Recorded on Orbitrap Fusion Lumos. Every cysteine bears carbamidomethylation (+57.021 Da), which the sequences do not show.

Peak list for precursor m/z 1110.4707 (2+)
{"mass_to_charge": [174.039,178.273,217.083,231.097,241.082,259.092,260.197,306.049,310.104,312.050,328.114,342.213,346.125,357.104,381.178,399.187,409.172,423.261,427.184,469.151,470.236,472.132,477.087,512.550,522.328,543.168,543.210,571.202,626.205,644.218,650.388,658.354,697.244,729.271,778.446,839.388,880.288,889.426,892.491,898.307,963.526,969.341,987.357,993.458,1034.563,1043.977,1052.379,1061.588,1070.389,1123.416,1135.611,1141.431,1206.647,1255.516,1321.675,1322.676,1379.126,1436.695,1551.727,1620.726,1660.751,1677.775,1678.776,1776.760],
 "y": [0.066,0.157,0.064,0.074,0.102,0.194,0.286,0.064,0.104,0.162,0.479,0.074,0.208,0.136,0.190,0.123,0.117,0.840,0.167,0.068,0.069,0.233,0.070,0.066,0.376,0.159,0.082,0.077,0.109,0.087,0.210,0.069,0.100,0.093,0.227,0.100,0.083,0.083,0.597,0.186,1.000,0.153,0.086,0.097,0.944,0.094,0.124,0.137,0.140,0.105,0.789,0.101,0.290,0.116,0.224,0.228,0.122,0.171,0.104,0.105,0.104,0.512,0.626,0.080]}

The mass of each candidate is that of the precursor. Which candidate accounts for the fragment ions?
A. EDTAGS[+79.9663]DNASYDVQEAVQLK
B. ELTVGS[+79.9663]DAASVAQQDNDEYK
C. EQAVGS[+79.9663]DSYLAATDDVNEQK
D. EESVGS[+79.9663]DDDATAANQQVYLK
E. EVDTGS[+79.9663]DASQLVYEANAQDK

D fits best.

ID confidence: 0.99
Ions assigned:
260.197: y(2)+
423.261: y(3)+
522.328: y(4)+
650.388: y(5)+
778.446: y(6)+
892.491: y(7)+
963.526: y(8)+
1034.563: y(9)+
1135.611: y(10)+
1206.647: y(11)+
1321.675: y(12)+
1436.695: y(13)+
1551.727: y(14)+
259.092: b(2)+
346.125: b(3)+
1677.775: y(16)-H3PO4+
839.388: y(16)-H3PO4++
241.082: b(2)-H2O+
328.114: b(3)-H2O+
427.184: b(4)-H2O+
987.357: b(10)-H3PO4+
231.097: a(2)+
217.083: internal-ES
470.236: internal-NQQV
1322.676: y(12)+ M+1
1678.776: y(16)-H3PO4+ M+1